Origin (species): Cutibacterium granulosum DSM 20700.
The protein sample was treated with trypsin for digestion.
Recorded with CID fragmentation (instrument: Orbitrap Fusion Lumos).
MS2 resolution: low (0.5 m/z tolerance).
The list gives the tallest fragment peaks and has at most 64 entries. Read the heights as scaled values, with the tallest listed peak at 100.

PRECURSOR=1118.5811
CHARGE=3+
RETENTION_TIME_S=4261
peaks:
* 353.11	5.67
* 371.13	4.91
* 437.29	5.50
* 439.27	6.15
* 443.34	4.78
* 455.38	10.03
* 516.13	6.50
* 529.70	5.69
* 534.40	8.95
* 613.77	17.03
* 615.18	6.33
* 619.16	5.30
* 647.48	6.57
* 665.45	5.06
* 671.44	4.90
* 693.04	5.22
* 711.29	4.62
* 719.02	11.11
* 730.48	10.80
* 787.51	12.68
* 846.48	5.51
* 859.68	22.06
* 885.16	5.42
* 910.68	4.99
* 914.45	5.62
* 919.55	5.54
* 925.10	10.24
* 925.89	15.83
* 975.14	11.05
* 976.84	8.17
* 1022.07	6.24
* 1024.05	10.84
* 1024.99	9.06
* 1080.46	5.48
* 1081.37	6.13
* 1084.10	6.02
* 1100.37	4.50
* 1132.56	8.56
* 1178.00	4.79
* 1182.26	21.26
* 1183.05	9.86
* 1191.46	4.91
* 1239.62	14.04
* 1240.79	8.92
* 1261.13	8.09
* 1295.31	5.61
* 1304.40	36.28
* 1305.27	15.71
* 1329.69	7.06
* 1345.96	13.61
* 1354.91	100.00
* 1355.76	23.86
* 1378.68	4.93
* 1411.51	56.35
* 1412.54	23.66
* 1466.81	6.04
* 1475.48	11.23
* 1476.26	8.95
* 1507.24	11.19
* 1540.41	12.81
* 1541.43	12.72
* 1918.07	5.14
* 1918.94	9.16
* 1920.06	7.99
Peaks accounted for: y11++ at 613.77; y13++ at 719.02; y14++ at 787.51; y16++ at 859.68; y17++ at 925.10; y19++ at 1024.05; y20++ at 1080.46; y23++ at 1239.62; b4 at 534.40; b5 at 647.48; b17 at 1918.07; b4-H2O at 516.13; b6-H2O at 730.48; b20-H2O++ at 1084.10; a12 at 1378.68; y8++ or y4-NH3 at 455.38
Sequence: YLEQLTEDTTLVVMSGHPLGLFPSRPEAPR
Conf.: 90%
Other contenders: none in contention
Theoretical neutral mass: 3352.7126 Da; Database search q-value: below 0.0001; Residues the ladder does not order: Y1-Q4, T6-E7, D8-T10, S15-G16, P18-L19, G20-R30